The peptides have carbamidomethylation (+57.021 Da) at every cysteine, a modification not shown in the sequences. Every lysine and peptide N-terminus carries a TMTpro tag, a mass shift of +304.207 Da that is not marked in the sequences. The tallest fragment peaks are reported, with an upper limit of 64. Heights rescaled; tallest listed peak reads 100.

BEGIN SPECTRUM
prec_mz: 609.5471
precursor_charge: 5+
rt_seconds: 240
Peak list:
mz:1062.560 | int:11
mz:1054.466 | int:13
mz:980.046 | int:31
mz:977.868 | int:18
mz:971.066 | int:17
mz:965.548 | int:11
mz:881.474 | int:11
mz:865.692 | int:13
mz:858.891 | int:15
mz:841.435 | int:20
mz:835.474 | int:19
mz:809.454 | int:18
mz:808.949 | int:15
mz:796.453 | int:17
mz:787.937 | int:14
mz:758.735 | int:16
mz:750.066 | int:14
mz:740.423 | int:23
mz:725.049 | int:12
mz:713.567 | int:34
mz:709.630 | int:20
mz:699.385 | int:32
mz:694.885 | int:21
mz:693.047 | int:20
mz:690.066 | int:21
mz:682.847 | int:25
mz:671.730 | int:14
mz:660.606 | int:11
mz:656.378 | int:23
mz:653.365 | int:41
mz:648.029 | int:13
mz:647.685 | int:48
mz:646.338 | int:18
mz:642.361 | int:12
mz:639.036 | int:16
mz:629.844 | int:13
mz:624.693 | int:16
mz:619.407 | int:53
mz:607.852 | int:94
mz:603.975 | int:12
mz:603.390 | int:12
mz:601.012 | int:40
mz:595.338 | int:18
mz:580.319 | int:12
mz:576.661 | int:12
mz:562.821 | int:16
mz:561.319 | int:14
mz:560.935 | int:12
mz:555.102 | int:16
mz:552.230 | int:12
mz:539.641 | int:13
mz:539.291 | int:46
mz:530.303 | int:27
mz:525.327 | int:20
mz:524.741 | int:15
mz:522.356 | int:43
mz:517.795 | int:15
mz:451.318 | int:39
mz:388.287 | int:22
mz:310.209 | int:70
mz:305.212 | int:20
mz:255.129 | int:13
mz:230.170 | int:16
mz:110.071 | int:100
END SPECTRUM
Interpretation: SFENKPPAHIAASHLSEPAK
Estimated confidence: confident, 99%
Monoisotopic mass: 3042.7072 Da
Intensity explained: 43%
Bonds covered: 12 of 19
Protein: Tight junction protein 1 (TJP1, Q07157)
Location: 1366-1385
Measured neutral mass: 3042.699 Da
Order taken from the database: S1-K5, P7-A8, I10-A11, S16-E17
Explained peaks:
110.071 immonium H
607.852 b5++
310.209 y3++
619.407 y3+
522.356 y2+
601.012 b11+++
451.318 y1+
699.385 b14+++
980.046 b13++
656.378 b6++
740.423 b8++
305.212 tag ion
835.474 y5+
809.454 y13-H2O++
624.693 b12+++
808.949 b9++
539.641 b9+++

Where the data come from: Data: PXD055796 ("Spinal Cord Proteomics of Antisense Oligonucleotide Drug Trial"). Sample organism: Homo sapiens. Recorded for this sample: run type: fraction series; material: spinal cord tissue; extract: high-pH reversed-phase peptide fraction; fraction: 06. Digestion protease: trypsin. Run on Orbitrap Astral, fragmented with HCD.